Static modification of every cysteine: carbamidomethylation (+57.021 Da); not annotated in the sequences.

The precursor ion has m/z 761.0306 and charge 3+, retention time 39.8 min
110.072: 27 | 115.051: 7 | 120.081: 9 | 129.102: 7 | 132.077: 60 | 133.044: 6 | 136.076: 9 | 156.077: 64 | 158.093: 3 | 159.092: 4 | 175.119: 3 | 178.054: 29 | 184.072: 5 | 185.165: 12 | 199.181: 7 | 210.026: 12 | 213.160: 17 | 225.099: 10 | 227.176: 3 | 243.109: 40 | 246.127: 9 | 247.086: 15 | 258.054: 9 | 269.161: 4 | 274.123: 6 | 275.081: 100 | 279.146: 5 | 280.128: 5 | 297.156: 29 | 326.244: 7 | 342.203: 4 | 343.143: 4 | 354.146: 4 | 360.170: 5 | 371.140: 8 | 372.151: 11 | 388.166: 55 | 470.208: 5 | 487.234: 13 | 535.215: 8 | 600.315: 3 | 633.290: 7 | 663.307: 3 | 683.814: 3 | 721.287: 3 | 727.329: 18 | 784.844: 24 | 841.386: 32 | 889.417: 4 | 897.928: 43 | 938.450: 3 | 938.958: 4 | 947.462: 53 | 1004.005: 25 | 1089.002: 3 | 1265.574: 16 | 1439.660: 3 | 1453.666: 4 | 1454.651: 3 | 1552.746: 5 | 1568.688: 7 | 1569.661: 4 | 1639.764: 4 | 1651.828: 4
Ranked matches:
  NCIVLIDSTPYRQWYESH	secure, 99%
Monoisotopic mass: 2280.0634 Da | Intensity explained: 76% | Bonds covered: 12 of 17 | From protein: Small ribosomal subunit protein eS8 (RPS8, P62241) | Protein positions: 99-116 | Species: Homo sapiens | Residues the ladder does not order: N1-C2, P10-W14
Marked peaks: y1 156.08, y2 243.11, y3 372.15, y4 535.22, y9 1265.57, y9²⁺ 633.29, y10²⁺ 683.81, y11²⁺ 727.33, y12 1568.69, y12²⁺ 784.84, y13²⁺ 841.39, y14²⁺ 897.93, y15²⁺ 947.46, y16²⁺ 1004.01, b2 275.08, b3 388.17, b4 487.23, b5 600.32, y2-H2O 225.10, y3-H2O 354.15, y14-NH3²⁺ 889.42, y15-H2O²⁺ 938.45, b2-NH3 258.05, b3-NH3 371.14, b4-NH3 470.21, a2 247.09, a3 360.17, IV-CO internal 185.17, LI-CO internal 199.18, IV internal 213.16, LI internal 227.18, CI-CO internal 246.13, CI internal 274.12, IVL internal 326.24, LID internal 342.20, imm(H) 110.07, imm(C(cam)) 133.04, imm(Y) 136.08, imm(W) 159.09, y15-H2O²⁺ isotope 938.96

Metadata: Taxon: Homo sapiens. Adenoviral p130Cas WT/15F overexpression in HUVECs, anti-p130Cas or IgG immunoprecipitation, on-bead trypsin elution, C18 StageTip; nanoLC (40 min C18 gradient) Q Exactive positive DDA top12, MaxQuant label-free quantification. Conditions of this sample: strain: HUVEC; material: endothelial cell lysate immunoprecipitate; treatment: VEGF; time: 60 min; method: nanoLC-MS/MS Q Exactive, label-free DDA. Fragmentation: HCD.